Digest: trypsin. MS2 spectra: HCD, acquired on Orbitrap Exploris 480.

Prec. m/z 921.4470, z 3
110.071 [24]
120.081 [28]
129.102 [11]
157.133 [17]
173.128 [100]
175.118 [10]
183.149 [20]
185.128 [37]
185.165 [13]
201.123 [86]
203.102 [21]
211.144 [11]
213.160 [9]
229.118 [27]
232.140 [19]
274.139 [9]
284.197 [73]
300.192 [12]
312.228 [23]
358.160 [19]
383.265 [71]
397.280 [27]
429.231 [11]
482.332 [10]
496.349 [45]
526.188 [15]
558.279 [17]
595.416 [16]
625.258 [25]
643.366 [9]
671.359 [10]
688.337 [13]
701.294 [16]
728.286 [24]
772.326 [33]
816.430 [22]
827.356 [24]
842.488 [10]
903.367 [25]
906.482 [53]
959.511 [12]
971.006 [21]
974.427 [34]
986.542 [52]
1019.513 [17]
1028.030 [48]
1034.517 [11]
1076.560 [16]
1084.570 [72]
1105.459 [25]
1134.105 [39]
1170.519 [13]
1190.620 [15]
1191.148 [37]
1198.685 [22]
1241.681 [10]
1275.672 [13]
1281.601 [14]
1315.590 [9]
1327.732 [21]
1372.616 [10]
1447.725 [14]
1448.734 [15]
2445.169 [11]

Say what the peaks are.
203.102 (y2 +PS) | 274.139 (y3 +A) | 728.286 (y7) | 827.356 (y8 +V) | 974.427 (y9 +F) | 1105.459 (y10 +M) | 1315.590 (y12 +PI) | 1372.616 (y13 +G) | 1281.601 (y23²⁺) | 201.123 (b2 +TV) | 300.192 (b3 +V) | 429.231 (b4 +E) | 558.279 (b5 +E) | 671.359 (b6 +I) | 1275.672 (b11) | 1447.725 (b13 +DG) | 173.128 (a2) | 643.366 (a6) | 358.160 (internal VEE) | 110.071 (imm. H) | 120.081 (imm. F) | 1448.734 (b13 13C)

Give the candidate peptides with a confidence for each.
1) TVVEEIFSKELDGPIMFVDDSHAPS (high)

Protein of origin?
Allergen Gly m Bd 28K (Q9AVK8, Glycine max), residues 191 to 215; it is shared, with other genes numbering 2.